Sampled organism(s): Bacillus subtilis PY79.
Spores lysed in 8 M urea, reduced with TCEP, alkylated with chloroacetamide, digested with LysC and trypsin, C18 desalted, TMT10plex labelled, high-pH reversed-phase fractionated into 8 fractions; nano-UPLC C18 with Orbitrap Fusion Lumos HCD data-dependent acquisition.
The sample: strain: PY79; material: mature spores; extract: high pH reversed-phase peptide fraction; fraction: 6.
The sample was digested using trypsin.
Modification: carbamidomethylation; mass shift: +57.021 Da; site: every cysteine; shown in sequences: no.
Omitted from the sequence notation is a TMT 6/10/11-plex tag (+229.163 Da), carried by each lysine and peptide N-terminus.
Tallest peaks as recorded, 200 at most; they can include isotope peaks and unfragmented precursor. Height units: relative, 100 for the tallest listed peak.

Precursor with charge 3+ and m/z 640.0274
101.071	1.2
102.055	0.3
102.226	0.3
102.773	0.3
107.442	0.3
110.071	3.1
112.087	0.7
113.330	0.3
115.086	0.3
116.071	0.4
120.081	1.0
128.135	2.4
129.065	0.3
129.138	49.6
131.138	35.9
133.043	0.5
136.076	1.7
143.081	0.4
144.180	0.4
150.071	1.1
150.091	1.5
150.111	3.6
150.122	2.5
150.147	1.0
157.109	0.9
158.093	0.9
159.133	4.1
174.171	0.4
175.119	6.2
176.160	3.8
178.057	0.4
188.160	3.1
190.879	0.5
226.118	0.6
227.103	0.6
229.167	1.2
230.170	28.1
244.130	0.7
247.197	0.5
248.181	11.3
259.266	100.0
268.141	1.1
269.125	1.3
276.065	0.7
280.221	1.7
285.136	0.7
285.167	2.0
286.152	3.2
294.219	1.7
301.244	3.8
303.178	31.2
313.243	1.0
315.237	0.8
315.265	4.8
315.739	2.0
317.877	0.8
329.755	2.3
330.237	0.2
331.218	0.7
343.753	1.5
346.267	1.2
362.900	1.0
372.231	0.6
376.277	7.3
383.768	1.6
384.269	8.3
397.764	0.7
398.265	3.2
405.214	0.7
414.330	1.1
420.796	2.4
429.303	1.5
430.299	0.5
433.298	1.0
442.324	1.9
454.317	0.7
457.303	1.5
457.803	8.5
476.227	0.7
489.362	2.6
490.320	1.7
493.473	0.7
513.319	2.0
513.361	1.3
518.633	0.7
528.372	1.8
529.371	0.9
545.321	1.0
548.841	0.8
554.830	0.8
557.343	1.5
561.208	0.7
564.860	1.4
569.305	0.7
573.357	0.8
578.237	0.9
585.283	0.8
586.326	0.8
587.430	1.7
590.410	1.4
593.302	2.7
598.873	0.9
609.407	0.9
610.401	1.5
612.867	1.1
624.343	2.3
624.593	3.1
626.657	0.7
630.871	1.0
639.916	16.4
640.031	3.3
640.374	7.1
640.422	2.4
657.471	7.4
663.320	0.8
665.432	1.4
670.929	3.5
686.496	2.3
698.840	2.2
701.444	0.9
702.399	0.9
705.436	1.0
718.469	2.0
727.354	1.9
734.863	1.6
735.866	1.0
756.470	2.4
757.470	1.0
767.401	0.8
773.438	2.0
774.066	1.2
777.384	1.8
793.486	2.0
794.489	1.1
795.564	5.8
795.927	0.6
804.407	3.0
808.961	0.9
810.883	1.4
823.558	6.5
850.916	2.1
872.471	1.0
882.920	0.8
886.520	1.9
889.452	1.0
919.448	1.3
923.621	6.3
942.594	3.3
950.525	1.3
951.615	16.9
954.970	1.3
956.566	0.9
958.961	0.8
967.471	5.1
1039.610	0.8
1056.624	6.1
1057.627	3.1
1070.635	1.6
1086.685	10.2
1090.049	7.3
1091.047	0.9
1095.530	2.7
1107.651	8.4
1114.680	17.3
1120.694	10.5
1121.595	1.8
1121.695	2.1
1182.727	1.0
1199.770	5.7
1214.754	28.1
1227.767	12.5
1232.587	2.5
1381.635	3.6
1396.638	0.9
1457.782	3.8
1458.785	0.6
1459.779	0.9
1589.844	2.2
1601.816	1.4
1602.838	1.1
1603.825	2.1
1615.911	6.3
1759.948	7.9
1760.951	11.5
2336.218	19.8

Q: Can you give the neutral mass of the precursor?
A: By the relation M = (m/z − 1.00728) × 3, M is 1917.060 Da.

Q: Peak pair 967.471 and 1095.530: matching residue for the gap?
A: Delta = 128.059; match: glutamine (Q) (residue mass 128.059).

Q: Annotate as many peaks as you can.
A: y1 = 175.119; y2 = 303.178; y4 = 578.237; y6 = 804.407; y7 = 967.471; y8 = 1095.530; y9 = 1232.587; y10 = 1589.844; b2 = 686.496; b2++ = 343.753; b3 = 823.558; b4 = 951.615; b5 = 1114.680; b6 = 1227.767; b7++ = 670.929; b9 = 1615.911; y1-H2O = 157.109; y1-NH3 = 158.093; y2-H2O = 285.167; y2-NH3 = 286.152; y4-NH3 = 561.208; b5-H2O++ = 548.841; a1 = 301.244; a3 = 795.564; a4 = 923.621; a5 = 1086.685; a6 = 1199.770; precursor+++ = 640.031; QYL internal = 405.214; imm. Q = 101.071; imm. H = 110.071; imm. R-NH3 = 112.087; imm. C(cam) = 133.043; imm. Y = 136.076; tag ion = 230.170; reporter ion = 128.135; reporter ion = 129.138; reporter ion = 131.138

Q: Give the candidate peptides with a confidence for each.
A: {"VKHQYLICDQR": 0.99}

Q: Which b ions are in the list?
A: b2, b3, b4, b5, b6, b7 and b9.

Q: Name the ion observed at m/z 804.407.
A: m/z 804.407: y6, the last 6 residues (LICDQR), charge 1+.